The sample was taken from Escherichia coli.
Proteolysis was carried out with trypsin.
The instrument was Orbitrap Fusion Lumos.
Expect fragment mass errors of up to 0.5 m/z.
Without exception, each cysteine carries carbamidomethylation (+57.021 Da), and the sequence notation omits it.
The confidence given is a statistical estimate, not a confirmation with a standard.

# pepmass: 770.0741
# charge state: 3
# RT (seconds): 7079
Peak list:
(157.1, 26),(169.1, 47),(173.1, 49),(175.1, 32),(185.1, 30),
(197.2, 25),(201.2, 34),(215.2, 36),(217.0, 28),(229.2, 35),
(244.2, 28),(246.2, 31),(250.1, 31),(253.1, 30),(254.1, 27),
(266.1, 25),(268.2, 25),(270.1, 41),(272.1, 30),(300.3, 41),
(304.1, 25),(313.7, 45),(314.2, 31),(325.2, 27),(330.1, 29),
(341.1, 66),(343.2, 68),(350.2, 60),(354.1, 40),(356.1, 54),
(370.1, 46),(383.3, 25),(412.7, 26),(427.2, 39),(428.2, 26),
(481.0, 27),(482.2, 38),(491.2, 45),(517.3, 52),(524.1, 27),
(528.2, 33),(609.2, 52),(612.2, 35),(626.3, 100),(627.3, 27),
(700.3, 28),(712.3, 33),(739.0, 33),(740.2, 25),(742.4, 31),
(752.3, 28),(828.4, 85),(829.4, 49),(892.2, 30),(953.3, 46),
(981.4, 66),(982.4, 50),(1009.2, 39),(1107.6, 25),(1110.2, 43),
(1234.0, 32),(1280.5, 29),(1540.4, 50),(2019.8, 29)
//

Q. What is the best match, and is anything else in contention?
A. GCHRDILELADTVSELRPVK, 99%

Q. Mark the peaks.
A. y2+ at 246.2 | y4++ at 250.1 | b5++ at 313.7 | y3-H2O+ at 325.2 | y3+ at 343.2 | b6++ at 370.1 | b8++ at 491.2 | y14+++ at 524.1 | y5+ at 612.2 | b5+ at 626.3 | b5+ M+1 at 627.3 | y7+ at 828.4 | y7+ M+1 at 829.4 | b8+ at 981.4 | b8+ M+1 at 982.4 | b11+ at 1280.5

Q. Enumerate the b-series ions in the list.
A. b5, b6, b8 and b11.